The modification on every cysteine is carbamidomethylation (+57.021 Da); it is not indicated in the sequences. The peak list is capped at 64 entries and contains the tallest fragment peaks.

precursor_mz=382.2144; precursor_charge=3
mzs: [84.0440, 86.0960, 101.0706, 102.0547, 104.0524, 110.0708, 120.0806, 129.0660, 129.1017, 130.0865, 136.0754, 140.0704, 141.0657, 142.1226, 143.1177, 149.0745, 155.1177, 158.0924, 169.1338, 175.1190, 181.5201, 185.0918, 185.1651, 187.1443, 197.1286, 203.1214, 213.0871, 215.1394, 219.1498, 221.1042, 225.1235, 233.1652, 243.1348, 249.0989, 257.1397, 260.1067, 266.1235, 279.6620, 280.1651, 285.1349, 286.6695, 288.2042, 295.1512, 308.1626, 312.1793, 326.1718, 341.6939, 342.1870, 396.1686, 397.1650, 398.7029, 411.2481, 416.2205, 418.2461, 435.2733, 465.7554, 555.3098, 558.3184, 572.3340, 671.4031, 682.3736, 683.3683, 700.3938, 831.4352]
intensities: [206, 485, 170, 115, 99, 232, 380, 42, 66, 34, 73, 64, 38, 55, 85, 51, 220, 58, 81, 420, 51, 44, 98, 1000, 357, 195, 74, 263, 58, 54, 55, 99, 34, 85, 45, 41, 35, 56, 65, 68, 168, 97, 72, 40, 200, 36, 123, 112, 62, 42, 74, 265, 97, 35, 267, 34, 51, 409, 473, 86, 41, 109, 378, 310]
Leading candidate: TLVMQHFLR, confident
Molecular formula: C52H85N15O12S
Theoretical neutral mass: 1143.6223 Da
Precursor error: -0.8 ppm
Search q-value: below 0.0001
Protein: Rhoptry neck protein RON3 (RON3, S8EX30)
Location: 1004-1012
Order not fixed by the main ion series: T1-L2
Peak annotations: 84.0440 [Imm-Q-NH3], 86.0960 [Imm-L/I], 101.0706 [Imm-Q], 104.0524 [Imm-M], 110.0708 [Imm-H], 120.0806 [Imm-F], 158.0924 [y1-NH3], 175.1190 [y1], 187.1443 [a2], 197.1286 [b2-H2O], 215.1394 [b2], 257.1397 [internal HF-CO], 260.1067 [internal MQ], 266.1235 [internal QH], 285.1349 [internal HF], 286.6695 [y4²⁺], 288.2042 [y2], 342.1870 [y5-NH3²⁺], 397.1650 [internal MQH], 416.2205 [y6²⁺], 418.2461 [y3-NH3], 435.2733 [y3], 465.7554 [y7²⁺], 555.3098 [y4-NH3], 572.3340 [y4], 683.3683 [y5-NH3], 700.3938 [y5], 831.4352 [y6]

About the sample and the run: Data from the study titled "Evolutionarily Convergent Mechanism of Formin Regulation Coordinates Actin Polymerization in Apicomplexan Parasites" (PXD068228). The sample material stems from Toxoplasma gondii ME49. For digestion, trypsin was used. Measured on Orbitrap Eclipse.